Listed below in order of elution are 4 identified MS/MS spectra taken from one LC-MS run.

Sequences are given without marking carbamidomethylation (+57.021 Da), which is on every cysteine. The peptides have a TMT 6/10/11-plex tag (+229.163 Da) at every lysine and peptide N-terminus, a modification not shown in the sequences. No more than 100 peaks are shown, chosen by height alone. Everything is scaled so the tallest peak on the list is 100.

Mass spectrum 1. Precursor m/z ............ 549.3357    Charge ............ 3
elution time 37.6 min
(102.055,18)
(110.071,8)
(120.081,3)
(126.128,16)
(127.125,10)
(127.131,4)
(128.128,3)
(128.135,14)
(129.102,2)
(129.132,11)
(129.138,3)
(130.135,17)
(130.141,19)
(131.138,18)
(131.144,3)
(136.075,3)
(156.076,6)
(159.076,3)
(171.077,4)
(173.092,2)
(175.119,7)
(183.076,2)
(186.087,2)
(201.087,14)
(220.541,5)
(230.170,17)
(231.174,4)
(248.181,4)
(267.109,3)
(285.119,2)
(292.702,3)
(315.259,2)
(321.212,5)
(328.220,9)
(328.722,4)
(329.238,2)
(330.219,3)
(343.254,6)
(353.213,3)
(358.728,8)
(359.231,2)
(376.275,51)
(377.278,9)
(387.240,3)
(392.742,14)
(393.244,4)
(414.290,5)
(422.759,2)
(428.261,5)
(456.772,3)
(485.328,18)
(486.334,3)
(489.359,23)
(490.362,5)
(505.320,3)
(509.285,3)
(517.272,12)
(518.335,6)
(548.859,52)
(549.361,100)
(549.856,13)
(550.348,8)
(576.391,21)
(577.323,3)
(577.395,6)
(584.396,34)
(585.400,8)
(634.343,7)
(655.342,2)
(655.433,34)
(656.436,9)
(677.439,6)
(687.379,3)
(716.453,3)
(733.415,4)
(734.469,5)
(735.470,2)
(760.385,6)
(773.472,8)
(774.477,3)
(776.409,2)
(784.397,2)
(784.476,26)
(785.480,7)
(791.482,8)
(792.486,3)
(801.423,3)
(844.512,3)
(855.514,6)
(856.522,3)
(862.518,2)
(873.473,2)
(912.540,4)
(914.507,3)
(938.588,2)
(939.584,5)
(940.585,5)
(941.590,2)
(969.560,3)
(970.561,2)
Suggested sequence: LAAVAEAGGTSLK 0.99
Theoretical neutral mass: 1644.9816 Da | Precursor error: +2.2 ppm | Intensity explained: 59% | Measured neutral mass: 1644.985 Da | Specificity: one end was not made by the enzyme
Matched peaks:
ion	m/z
immonium E	102.055
reporter	126.128
reporter	127.125
reporter	127.131
reporter	128.128
reporter	128.135
reporter	129.132
reporter	129.138
reporter	130.135
reporter	130.141
reporter	131.138
reporter	131.144
GT internal	159.076
AE-CO internal	173.092
AE-H2O internal	183.076
AGG internal	186.087
AE internal	201.087
cleaved tag	230.170
cleaved tag M+1	231.174
a1	315.259
y4-H2O^2	330.219
b1	343.254
y5-H2O^2	358.728
y5-H2O^2 M+1	359.231
y1	376.275
y1 M+1	377.278
y6-H2O^2	387.240
b2	414.290
y7-H2O^2	422.759
b3	485.328
b3 M+1	486.334
y2	489.359
y2 M+1	490.362
y3	576.391
y3 M+1	577.395
b4	584.396
b4 M+1	585.400
b5	655.433
b5 M+1	656.436
y4	677.439
y5-H2O	716.453
y6-H2O	773.472
y6-H2O M+1	774.477
b6	784.476
b6 M+1	785.480
y6	791.482
y6 M+1	792.486
y7-H2O	844.512
b7	855.514
b7 M+1	856.522
y7	862.518
b8	912.540
b9	969.560
b9 M+1	970.561

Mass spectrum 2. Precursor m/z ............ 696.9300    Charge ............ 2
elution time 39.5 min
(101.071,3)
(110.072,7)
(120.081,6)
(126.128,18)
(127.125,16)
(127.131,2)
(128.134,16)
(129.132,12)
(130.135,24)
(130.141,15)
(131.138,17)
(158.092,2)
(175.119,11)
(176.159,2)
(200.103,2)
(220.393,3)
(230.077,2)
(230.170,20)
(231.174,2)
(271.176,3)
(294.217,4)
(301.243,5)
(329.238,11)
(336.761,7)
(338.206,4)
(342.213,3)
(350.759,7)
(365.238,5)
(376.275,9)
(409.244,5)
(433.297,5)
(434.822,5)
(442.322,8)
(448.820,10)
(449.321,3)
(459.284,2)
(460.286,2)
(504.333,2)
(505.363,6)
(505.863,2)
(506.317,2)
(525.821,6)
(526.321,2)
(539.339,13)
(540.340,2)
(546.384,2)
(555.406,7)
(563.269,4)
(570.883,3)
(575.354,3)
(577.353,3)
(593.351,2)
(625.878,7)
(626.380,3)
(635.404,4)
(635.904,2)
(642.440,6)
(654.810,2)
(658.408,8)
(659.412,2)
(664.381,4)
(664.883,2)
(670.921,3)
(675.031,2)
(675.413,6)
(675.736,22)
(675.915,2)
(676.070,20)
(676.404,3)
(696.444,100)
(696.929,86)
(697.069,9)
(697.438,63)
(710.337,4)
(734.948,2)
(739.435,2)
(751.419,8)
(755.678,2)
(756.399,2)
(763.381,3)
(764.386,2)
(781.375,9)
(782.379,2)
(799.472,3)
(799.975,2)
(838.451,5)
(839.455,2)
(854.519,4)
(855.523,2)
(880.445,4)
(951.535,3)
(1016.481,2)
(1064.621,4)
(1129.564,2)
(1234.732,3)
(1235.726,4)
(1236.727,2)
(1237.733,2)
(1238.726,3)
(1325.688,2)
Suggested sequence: VLLSPDYK 0.99
Theoretical neutral mass: 1391.8430 Da | Precursor error: +1.8 ppm | Intensity explained: 41% | Measured neutral mass: 1391.845 Da | Specificity: one end was not made by the enzyme
Matched peaks:
ion	m/z
reporter	126.128
reporter	127.125
reporter	127.131
reporter	128.134
reporter	129.132
reporter	130.135
reporter	130.141
reporter	131.138
cleaved tag	230.170
cleaved tag M+1	231.174
a1	301.243
b1	329.238
y1	376.275
b2	442.322
y2	539.339
y2 M+1	540.340
b3	555.406
b4	642.440
precursor^2	696.929
y4	751.419
y5	838.451
y5 M+1	839.455
b6	854.519
b6 M+1	855.523
y6	951.535
y7	1064.621

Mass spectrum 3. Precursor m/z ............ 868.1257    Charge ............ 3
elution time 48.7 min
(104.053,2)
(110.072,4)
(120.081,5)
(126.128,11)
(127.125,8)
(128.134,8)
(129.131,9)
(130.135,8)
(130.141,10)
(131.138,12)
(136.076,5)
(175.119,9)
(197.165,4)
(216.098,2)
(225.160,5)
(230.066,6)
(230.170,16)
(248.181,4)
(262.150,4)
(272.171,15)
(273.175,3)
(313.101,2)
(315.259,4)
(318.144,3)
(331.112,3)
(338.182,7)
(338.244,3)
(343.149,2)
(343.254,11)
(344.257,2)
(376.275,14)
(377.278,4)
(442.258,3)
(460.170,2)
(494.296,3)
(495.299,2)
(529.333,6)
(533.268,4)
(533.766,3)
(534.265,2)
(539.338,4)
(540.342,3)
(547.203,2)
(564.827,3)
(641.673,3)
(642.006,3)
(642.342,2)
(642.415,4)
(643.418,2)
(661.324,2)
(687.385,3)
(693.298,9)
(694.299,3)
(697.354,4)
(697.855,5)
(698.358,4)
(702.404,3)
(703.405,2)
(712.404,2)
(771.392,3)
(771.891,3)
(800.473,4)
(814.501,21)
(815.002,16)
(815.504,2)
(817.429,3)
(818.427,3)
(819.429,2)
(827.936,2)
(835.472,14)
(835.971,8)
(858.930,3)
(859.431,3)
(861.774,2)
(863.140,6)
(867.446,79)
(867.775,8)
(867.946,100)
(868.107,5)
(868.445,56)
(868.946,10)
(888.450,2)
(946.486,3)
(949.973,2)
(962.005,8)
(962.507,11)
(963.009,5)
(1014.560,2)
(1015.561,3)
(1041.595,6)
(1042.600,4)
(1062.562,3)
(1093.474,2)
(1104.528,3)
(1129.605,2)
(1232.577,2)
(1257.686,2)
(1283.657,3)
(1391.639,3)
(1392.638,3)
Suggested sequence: LQN(deam)TITNLEIQSENLQAAESR 0.90; else LQ(deam)NTITNLEIQSENLQAAESR 0.10
Theoretical neutral mass: 2601.3449 Da | Precursor error: +4.0 ppm | Intensity explained: 19% | Measured neutral mass: 2601.355 Da
Matched peaks, taking the likeliest candidate:
ion	m/z
reporter	126.128
reporter	127.125
reporter	128.134
reporter	129.131
reporter	130.135
reporter	130.141
reporter	131.138
y1	175.119
cleaved tag	230.170
y2	262.150
a1	315.259
b1	343.254
b1 M+1	344.257
y5	533.268
y6	661.324
b4	687.385
b5	800.473
y8	888.450
y17-NH3^2	949.973
b7	1015.561
y10	1104.528
y11	1232.577
b9	1257.686

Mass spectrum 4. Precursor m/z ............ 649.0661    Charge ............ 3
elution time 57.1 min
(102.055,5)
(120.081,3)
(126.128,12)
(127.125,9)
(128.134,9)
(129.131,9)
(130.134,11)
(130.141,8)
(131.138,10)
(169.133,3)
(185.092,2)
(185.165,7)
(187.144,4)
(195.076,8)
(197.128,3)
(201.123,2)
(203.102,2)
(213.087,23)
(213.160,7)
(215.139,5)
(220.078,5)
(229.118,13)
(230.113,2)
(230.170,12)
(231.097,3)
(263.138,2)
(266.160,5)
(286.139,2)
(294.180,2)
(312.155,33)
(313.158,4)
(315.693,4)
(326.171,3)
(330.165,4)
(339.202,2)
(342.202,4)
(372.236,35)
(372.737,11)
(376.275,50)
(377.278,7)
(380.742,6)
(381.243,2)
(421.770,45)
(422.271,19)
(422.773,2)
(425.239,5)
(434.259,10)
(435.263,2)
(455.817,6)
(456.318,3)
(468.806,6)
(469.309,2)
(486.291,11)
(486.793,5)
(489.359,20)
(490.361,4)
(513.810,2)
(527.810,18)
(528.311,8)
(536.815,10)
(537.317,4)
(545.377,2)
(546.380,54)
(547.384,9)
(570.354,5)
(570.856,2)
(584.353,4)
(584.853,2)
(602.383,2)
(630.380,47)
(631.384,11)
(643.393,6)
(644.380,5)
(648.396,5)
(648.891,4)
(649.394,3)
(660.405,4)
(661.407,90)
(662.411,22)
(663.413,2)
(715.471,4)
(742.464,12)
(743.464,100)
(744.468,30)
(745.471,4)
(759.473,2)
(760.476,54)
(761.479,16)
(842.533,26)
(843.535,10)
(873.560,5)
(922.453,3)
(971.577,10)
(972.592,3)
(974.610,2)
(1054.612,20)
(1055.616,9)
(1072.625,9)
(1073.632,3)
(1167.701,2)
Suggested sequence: GFPVLVETLVN(deam)GIK 0.99
Theoretical neutral mass: 1944.1701 Da | Precursor error: +3.2 ppm | Intensity explained: 75% | From protein: DUF1385 domain-containing protein (DQK91_21670, A0A6P1ZB33) | Protein positions: 42-55 | Measured neutral mass: 1944.176 Da
Matched peaks:
ion	m/z
immonium E	102.055
immonium F	120.081
reporter	126.128
reporter	127.125
reporter	128.134
reporter	129.131
reporter	130.134
reporter	130.141
reporter	131.138
PV-CO internal	169.133
VL-CO internal	185.165
TL-CO internal	187.144
PV internal	197.128
VE-CO internal	201.123
ET-CO internal	203.102
ET-H2O internal	213.087
VL internal	213.160
TL internal	215.139
VE internal	229.118
cleaved tag	230.170
ET internal	231.097
N(deam)GI internal	286.139
VET-H2O internal	312.155
VET-H2O internal M+1	313.158
VET internal	330.165
LVE internal	342.202
y1	376.275
y1 M+1	377.278
y5^2	380.742
y5^2 M+1	381.243
b2	434.259
b2 M+1	435.263
y2	489.359
y2 M+1	490.361
y3	546.380
y3 M+1	547.384
a4	602.383
b4	630.380
b4 M+1	631.384
precursor-NH3^3	643.393
y4-NH3	644.380
y4	661.407
y4 M+1	662.411
y4 M+2	663.413
a5	715.471
b5	743.464
b5 M+1	744.468
b5 M+2	745.471
y5	760.476
y5 M+1	761.479
b6	842.533
b6 M+1	843.535
y6	873.560
b7	971.577
y7	974.610
b8-H2O	1054.612
b8-H2O M+1	1055.616
b8	1072.625
b8 M+1	1073.632
b9-H2O	1167.701

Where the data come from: In terms of species, the sample is from Oceanidesulfovibrio marinus. Sample details: run type: fraction series; strain: CS1; material: cells. Enzyme: trypsin. Fragment spectra were generated by HCD and measured on Q Exactive Plus.